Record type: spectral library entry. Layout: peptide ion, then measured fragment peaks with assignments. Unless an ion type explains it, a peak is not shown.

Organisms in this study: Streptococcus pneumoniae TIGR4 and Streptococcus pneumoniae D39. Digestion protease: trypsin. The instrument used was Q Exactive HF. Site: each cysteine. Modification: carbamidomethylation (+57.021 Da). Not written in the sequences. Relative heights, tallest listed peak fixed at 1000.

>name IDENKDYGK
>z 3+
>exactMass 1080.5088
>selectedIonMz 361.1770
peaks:
• 86.097,1000 L/I immonium
• 88.039,155 D immonium
• 130.089,217 y_1-17
• 136.076,86 Y immonium
• 186.124,87 y_2-18
• 187.107,45 y_2-17
• 201.124,33 a_2
• 204.134,284 y_2
• 229.120,46 b_2
• 354.168,27 y_6-17(2+)
• 358.173,79 b_6(2+)
• 367.197,362 y_3
• 418.200,91 y_7-18(2+)
• 464.208,32 y_4-18
• 476.208,34 y_8-17(2+)
• 482.225,185 y_4
• 484.718,32 y_8(2+)
• 610.323,92 y_5
• 707.345,34 y_6-17
• 724.356,85 y_6
Match probability: 0.99

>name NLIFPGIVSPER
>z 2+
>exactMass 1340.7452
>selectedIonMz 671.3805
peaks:
• 120.081,157 F immonium
• 175.119,243 y_1
• 200.139,828 a_2
• 228.134,807 b_2
• 268.164,252 int(PGI)
• 313.221,92 a_3
• 341.217,536 b_3
• 384.186,135 y_3-17
• 587.313,157 y_5
• 700.393,130 y_6
• 757.429,153 y_7
• 854.463,1000 y_8
• 1001.555,496 y_9
• 1114.632,140 y_10
Match probability: 0.99

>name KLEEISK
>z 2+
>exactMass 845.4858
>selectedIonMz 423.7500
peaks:
• 60.045,20 S immonium
• 84.081,1000 K-17 immonium
• 86.097,97 L/I immonium
• 101.108,50 a_1
• 129.102,564 y_1-18
• 147.113,160 y_1
• 216.136,69 y_2-18
• 224.177,23 b_2-18
• 225.161,31 b_2-17
• 234.145,207 y_2
• 242.185,19 b_2
• 329.221,14 y_3-18
• 353.216,11 b_3-18
• 354.168,14 int(LEE-18)
• 372.175,135 int(LEE)
• 415.238,84 parent-17(2+)
• 458.268,16 y_4-18
• 476.271,36 y_4
• 483.241,31 b_4-17
• 500.269,23 b_4
• 587.304,20 y_5-18
• 605.315,76 y_5
• 718.388,35 y_6
Match probability: 0.99